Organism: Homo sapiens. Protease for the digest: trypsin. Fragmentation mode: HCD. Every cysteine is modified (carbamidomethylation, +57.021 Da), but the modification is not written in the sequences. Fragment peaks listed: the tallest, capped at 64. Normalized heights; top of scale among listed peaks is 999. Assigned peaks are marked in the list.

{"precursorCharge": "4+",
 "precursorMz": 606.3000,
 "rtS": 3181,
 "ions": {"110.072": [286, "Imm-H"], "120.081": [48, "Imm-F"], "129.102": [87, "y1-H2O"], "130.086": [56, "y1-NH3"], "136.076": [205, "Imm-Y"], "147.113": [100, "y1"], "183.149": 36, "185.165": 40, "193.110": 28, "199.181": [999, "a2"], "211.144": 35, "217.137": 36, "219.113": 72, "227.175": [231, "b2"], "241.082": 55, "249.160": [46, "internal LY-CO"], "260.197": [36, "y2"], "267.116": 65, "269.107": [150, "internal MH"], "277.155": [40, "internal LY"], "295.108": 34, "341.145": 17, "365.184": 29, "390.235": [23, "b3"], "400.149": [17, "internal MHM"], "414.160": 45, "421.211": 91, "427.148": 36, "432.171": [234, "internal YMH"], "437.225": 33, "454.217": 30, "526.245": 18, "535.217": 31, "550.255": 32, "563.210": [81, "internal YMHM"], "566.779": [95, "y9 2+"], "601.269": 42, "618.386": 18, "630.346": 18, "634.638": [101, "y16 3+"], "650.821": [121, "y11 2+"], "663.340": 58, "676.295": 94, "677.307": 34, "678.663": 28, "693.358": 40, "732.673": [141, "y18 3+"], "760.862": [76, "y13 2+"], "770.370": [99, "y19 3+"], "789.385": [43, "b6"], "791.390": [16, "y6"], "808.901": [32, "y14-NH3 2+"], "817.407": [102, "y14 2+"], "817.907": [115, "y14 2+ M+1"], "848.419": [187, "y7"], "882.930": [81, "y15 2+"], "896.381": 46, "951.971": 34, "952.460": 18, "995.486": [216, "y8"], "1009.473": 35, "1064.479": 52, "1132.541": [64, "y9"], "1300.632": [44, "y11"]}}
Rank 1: LLYMHMLGYPAHFGQ[Deamidated]LECLK (confidence 99%)
Chemical formula: C112H168N26O28S3 | Precursor error: +1.0 ppm | Bonds covered: 14 of 19 | Protein match: AP-1 complex subunit gamma-1 (AP1G1, O43747) | Position in protein: 53-72 | Protein's organism: Homo sapiens | Observed mass: 2421.171 Da | Order taken from the database: G8-Y9, P10-A11, Q15-C18